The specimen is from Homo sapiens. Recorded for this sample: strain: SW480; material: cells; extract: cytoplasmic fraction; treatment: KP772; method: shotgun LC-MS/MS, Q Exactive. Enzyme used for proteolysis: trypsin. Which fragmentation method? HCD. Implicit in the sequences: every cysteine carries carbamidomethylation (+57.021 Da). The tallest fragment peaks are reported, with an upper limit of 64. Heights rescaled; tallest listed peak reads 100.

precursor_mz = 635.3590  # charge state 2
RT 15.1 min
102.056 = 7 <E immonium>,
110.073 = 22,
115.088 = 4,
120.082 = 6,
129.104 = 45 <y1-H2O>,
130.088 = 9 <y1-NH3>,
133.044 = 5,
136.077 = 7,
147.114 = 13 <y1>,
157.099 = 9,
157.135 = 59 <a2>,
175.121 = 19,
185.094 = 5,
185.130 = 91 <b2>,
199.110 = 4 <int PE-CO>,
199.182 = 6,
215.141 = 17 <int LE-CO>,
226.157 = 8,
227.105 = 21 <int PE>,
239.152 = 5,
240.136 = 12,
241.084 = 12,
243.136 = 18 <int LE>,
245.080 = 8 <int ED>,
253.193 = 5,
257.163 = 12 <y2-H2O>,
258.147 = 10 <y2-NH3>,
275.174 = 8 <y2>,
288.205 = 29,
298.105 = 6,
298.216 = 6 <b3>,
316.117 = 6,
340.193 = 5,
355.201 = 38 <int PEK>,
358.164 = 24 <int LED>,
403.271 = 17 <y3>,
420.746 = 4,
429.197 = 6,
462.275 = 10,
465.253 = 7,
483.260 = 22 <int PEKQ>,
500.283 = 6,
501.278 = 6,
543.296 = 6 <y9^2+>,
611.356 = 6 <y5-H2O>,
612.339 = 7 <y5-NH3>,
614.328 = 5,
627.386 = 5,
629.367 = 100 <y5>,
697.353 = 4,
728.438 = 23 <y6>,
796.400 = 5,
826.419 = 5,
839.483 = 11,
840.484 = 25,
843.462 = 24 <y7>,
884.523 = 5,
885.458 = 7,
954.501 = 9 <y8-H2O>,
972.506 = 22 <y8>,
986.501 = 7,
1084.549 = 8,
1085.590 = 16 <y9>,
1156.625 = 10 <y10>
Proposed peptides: {"IALEDVPEKQK": 0.99}
Formula: C56H96N14O19; Matched intensity: 69%; Backbone bonds with an ion: 9 of 10; Source protein: mRNA cap guanine-N(7) methyltransferase (RNMT, O43148); Residues: 129-139; Taxon: Homo sapiens